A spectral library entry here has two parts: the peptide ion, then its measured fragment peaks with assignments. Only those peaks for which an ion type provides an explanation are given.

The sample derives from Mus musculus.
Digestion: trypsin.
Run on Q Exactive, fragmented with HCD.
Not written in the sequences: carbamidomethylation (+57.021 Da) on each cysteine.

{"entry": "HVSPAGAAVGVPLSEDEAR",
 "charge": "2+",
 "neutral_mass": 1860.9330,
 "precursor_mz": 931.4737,
 "mz": [129.1020, 157.0961, 169.0968, 175.1188, 197.1276, 209.1397, 228.1357, 237.1345, 246.1561, 256.1296, 297.1559, 306.1560, 324.1665, 368.1916, 375.1984, 490.2267, 620.3174, 691.3463, 790.4224, 847.4380, 899.4055, 916.4352, 946.5035, 1015.5109, 1072.5264, 1171.6006, 1242.6272, 1313.6519, 1370.6913, 1441.7278, 1520.7903, 1538.7856, 1607.7964, 1625.8188, 1724.8789],
 "intensity": [37, 29, 29, 152, 29, 1000, 24, 854, 147, 23, 38, 120, 236, 54, 203, 89, 33, 55, 32, 54, 37, 600, 106, 93, 488, 252, 263, 99, 226, 137, 40, 694, 52, 996, 111],
 "ion": ["int VG-CO", "int VG", "int PA", "y1", "int VP", "a2", "int AVG", "b2", "y2", "int SPA", "int PAGA", "b3-H2O", "b3", "int PAGAA", "y3", "y4", "b7", "b8", "b9", "b10", "y8-NH3", "y8", "b11", "y9", "y10", "y11", "y12", "y13", "y14", "y15", "y16-H2O", "y16", "y17-H2O", "y17", "y18"]}
Chance of being right: 99%

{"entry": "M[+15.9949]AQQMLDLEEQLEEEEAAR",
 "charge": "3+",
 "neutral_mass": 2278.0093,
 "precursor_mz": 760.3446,
 "mz": [155.0812, 158.0923, 175.1189, 191.0848, 200.1031, 201.0866, 201.1235, 215.1387, 219.0798, 229.1188, 240.0986, 241.0806, 242.1481, 243.1339, 246.1563, 257.1258, 258.1076, 259.0941, 260.1050, 283.1391, 300.1652, 317.1943, 347.1380, 358.1601, 360.1613, 428.2250, 446.2358, 475.1973, 487.2050, 557.2664, 575.2772, 606.2393, 655.3254, 686.3076, 704.3204, 719.3173, 815.3547, 816.3443, 833.3630, 946.4492, 1057.4862, 1074.5090, 1076.4836, 1185.5436, 1203.5420, 1332.5889],
 "intensity": [146, 40, 435, 39, 167, 40, 206, 148, 125, 173, 240, 356, 108, 248, 142, 142, 130, 240, 155, 105, 49, 251, 288, 50, 53, 54, 321, 307, 48, 60, 338, 278, 42, 133, 677, 211, 319, 132, 1000, 624, 207, 195, 44, 49, 196, 58],
 "ion": ["b2-CH4SO", "y1-NH3", "y1", "a2", "int AQ", "int EA", "int LD-CO", "int LE-CO", "b2", "int LD", "int EQ-H2O", "int EE-H2O", "int QL", "int LE", "y2", "int QQ", "int EQ", "int EE", "int QM", "b3-CH4SO", "y3-NH3", "y3", "b3", "int DLE", "int MLD", "y4-H2O", "y4", "b4", "int DLEE", "y5-H2O", "y5", "b5", "b6-CH4SO", "y6-H2O", "y6", "b6", "y7-H2O", "b7-H2O", "y7", "y8", "y9-NH3", "y9", "b9", "y10-H2O", "y10", "y11"]}
Chance of being right: 99%